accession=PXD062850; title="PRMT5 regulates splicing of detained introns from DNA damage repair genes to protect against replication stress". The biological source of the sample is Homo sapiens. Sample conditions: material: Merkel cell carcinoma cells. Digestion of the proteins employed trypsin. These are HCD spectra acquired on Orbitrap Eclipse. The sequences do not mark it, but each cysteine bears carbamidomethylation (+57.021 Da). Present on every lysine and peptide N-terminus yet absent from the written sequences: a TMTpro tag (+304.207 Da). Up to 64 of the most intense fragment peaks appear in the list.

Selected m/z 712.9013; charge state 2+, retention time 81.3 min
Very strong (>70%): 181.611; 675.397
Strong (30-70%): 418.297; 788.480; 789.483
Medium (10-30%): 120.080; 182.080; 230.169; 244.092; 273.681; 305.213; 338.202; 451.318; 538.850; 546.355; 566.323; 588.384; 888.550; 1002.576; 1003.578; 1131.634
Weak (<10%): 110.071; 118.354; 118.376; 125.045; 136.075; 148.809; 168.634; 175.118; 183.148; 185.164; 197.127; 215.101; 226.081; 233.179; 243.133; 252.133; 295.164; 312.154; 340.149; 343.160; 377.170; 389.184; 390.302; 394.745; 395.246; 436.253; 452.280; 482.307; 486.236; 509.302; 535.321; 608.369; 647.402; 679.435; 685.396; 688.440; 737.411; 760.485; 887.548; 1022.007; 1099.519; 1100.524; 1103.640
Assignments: 182.080 is y1 +Y; 295.164 is y2 +L; 418.297 is b1 +L; 546.355 is b2 +Q; 675.397 is b3 +E; 788.480 is b4 +L; 887.548 is b5 +V; 1002.576 is b6 +D; 390.302 is a1; 647.402 is a3; 760.485 is a4; 343.160 is internal-VDQ; 136.075 is Imm-Y; 305.213 is whole tag
Peptide: LQELVDQLY
Est. probability: 99%
Also possible: none found
Modifications: only the fixed ones
Explained intensity: 35%
Cleavages seen: 8 of 8
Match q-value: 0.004
From protein: Tetratricopeptide repeat protein 5 (TTC5, Q8N0Z6)
Peptide ends: one end was not made by the enzyme
Residues whose order the peaks leave open: none